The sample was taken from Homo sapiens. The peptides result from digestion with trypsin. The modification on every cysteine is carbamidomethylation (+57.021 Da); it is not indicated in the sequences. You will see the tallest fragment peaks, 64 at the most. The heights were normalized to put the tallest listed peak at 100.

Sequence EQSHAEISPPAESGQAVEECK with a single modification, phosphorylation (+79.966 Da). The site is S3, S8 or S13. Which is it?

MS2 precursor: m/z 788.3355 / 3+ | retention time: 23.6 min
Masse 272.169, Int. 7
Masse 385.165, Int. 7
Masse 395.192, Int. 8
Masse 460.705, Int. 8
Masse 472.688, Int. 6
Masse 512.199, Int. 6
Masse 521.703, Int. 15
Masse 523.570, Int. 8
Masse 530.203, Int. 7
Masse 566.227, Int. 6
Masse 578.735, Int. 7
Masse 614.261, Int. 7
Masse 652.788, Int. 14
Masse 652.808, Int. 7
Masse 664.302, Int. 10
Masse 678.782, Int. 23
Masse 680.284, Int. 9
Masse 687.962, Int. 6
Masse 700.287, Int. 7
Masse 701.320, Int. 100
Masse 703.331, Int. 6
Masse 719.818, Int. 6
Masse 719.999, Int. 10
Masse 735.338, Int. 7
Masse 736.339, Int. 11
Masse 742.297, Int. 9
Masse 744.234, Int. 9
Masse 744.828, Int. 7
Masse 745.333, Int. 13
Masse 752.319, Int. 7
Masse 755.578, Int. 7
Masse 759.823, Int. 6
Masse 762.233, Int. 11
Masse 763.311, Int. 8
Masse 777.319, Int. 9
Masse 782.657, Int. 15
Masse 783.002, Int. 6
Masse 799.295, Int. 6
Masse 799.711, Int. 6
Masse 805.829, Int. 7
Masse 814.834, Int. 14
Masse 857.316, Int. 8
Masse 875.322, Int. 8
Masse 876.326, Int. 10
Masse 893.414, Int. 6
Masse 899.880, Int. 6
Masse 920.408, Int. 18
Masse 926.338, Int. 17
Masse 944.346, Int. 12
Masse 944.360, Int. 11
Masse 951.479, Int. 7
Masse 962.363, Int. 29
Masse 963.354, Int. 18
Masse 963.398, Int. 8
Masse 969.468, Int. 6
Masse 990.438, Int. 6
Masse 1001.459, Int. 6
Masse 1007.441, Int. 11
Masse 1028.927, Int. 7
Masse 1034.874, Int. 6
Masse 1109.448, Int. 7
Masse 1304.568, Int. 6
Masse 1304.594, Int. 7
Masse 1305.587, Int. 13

The modified residue is S3: EQS(+79.97)HAEISPPAESGQAVEECK. With the modification on S3 there is a fit to y14 2+ at 744.828, b6 at 762.233 and b7 at 875.322; with it on S8 there is not. What is seen for b12 2+ at 678.782, y13 2+ at 701.320 and b8 at 962.363 fits S3 and does not fit S13.

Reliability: 99%
Matched peaks: 701.320 -> y13 2+ | 962.363 -> b8 | 678.782 -> b12 2+ | 920.408 -> y8 | 782.657 -> precursor-NH3 3+ | 521.703 -> b9-NH3 2+ | 652.788 -> y12 2+ | 814.834 -> b15 2+ | 944.346 -> b8-H2O | 1007.441 -> y9 | 762.233 -> b6 | 664.302 -> y5 | 742.297 -> b14-NH3 2+ | 744.234 -> b6-H2O | 460.705 -> y8 2+ | 875.322 -> b7 | 395.192 -> int. PPAE | 857.316 -> b7-H2O | 614.261 -> b11 2+ | 735.338 -> y6 | 805.829 -> b15-H2O 2+ | 578.735 -> b10 2+ | 530.203 -> b9 2+ | 744.828 -> y14 2+ | 1028.927 -> b19 2+ | 472.688 -> b8-H2O 2+ | 1304.568 -> y12 | 990.438 -> y9-NH3 | 899.880 -> b17 2+